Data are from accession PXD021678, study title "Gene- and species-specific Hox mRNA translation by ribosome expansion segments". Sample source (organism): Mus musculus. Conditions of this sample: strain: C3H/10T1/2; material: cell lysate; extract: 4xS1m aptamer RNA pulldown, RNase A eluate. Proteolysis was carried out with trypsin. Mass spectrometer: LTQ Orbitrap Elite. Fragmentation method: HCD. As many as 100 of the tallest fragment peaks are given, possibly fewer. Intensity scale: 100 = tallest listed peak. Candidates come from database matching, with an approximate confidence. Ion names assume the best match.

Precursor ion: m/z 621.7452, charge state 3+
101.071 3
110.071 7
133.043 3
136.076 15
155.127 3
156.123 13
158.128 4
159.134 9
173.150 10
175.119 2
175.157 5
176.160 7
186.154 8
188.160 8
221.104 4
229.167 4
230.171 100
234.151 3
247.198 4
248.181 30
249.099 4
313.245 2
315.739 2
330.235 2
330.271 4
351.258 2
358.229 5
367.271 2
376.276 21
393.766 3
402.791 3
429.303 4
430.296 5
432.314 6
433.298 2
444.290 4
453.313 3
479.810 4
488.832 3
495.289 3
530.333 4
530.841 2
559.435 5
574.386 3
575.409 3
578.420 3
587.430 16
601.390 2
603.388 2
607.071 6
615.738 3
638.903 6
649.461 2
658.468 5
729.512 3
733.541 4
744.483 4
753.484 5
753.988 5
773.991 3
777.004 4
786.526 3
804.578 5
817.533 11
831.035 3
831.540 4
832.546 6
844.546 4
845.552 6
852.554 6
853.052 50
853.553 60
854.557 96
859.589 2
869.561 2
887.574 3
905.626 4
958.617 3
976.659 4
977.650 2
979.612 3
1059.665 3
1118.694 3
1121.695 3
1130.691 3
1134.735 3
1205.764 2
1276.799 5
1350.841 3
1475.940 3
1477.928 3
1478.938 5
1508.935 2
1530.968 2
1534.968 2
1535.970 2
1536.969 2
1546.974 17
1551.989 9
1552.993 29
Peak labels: 230.171: whole tag, 367.271: y(2)^2+, 376.276: y(1), 393.766: b(4)^2+, 402.791: y(3)^2+, 444.290: b(5)^2+, 453.313: y(4)^2+, 479.810: b(6)^2+, 488.832: y(5)^2+, 530.333: b(7)^2+, 530.841: y(6)-NH3^2+, 559.435: a(1), 587.430: b(1), 603.388: y(8)^2+, 615.738: precursor-H2O^3+, 638.903: y(9)^2+, 658.468: b(2), 729.512: b(3), 733.541: y(2), 744.483: b(9)^2+, 786.526: b(4), 804.578: y(3), 869.561: b(5)-H2O, 887.574: b(5), 905.626: y(4), 958.617: b(6), 976.659: y(5), 1059.665: b(7), 1130.691: b(8), 1134.735: y(7), 1205.764: y(8), 1276.799: y(9)
Match: (tmt)-K(tmt)AAGTATAK(tmt)K(tmt)
Conf.: 99%
Modifications: a TMT 6/10/11-plex tag on the N-terminus, a TMT 6/10/11-plex tag on K1, a TMT 6/10/11-plex tag on K9 and a TMT 6/10/11-plex tag on K10
Share of listed intensity explained: 30%
Source protein: Histone H1.4 (H1-4, P43274)
Residues: 140-149
Order taken from the database: none